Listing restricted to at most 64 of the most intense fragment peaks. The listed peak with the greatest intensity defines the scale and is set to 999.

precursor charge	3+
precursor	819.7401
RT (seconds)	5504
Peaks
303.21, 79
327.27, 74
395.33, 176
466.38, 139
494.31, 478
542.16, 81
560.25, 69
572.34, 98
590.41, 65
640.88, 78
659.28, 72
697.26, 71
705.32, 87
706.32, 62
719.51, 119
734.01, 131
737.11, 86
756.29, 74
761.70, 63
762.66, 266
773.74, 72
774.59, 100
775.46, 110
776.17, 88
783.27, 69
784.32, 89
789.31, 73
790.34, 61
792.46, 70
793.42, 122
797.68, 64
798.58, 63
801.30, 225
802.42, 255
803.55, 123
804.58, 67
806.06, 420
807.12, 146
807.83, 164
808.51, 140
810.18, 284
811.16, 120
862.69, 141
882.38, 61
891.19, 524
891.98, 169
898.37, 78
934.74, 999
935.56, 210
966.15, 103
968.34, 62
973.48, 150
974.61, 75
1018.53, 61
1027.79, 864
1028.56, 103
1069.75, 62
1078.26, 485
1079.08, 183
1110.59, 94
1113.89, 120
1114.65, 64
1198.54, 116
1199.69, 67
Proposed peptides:
1. C(pam)GATWSGLSGSVGIHPTTAEEVVK (70%)
Neutral mass: 2456.198 Da
Ion assignments:
303.21	b3
640.88	y12++
659.28	b6-H2O
762.66	y15++
775.46	y7
806.06	y16++
862.69	y17++
891.19	y18++
934.74	y19++
973.48	y9
974.61	y9 13C
1018.53	y20-H2O++
1027.79	y20++
1078.26	y21++ or b11
1110.59	y10
1113.89	y22++

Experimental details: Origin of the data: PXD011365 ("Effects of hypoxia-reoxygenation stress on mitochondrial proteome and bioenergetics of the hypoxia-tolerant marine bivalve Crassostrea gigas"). The sample was obtained from Magallana gigas. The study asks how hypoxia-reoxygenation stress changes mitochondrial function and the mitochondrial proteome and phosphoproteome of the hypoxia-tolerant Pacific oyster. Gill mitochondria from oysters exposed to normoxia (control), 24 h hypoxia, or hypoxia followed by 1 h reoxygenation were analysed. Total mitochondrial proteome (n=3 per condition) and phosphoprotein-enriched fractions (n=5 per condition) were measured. The sample: material: gill mitochondria; extract: phosphoprotein-enriched mitochondrial proteins. The enzyme used for digestion was trypsin. Ions fragmented via CID. The fragment scans are low resolution (about ±0.5 m/z).